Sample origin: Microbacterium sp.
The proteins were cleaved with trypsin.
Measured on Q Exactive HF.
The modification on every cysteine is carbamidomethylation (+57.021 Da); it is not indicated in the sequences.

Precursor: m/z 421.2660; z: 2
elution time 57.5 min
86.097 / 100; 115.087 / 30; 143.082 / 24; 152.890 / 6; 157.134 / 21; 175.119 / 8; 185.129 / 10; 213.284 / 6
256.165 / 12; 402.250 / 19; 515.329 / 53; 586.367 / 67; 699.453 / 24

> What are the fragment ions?
86.10 imm. L/I | 115.09 a2 | 143.08 b2 | 157.13 internal AL-CO | 175.12 y1 | 185.13 internal AL | 256.17 b3 | 402.25 y3 | 515.33 y4 | 586.37 y5 | 699.45 y6

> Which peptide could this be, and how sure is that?
1. AALALNIR | firm, 99%

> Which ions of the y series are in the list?
y1, y3, y4, y5 and y6.